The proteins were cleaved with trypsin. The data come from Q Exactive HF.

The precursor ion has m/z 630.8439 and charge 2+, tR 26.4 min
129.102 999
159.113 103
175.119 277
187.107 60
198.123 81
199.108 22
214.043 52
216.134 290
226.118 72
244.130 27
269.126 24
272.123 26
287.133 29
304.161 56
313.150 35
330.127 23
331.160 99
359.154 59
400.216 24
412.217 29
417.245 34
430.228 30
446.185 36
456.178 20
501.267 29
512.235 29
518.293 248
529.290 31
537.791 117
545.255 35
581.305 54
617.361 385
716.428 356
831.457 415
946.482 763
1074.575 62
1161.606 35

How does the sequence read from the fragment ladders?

The 2+ precursor ion, m/z 630.8439, has neutral mass 1259.673 Da.

The y ladder begins at 19.018 (water plus a proton) and is read from the C-terminus:
y1 175.119: +156.101 = R
y2 304.161: +129.042 = E
y3 417.245: +113.084 = L/I
y4 518.293: +101.048 = T
y5 617.361: +99.068 = V
y6 716.428: +99.067 = V
y7 831.457: +115.029 = D
y8 946.482: +115.025 = D
y9 1074.575: +128.093 = K
y10 1161.606: +87.031 = S
The last y ion falls 99.07 short of MH+, which corresponds to V

b series, reading in from the N-terminus, initial value a proton (1.007):
b2 187.107: +186.100 = possibly S + V
b4 430.228: +243.121 = possibly D + K, or R + S
b5 545.255: +115.027 = D

The peptide that matches is VSKDDVVTIER, with a calculated mass of 1259.672 Da. The ladders do not distinguish L from I.

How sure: confident, 99%
Fragment ions: 946.482 [y8], 831.457 [y7], 617.361 [y5], 716.428 [y6], 216.134 [internal SK], 175.119 [y1], 518.293 [y4], 537.791 [y9^2], 159.113 [a2], 331.160 [internal SKD], 198.123 [internal SK-H2O], 1074.575 [y9], 187.107 [b2], 359.154 [internal KDD], 304.161 [y2], 581.305 [y10^2], 446.185 [internal SKDD], 1161.606 [y10], 545.255 [b5], 313.150 [internal SKD-H2O], 417.245 [y3], 430.228 [b4], 287.133 [y2-NH3], 501.267 [y4-NH3], 412.217 [b4-H2O], 244.130 [internal KD], 400.216 [y3-NH3], 330.127 [internal DDV]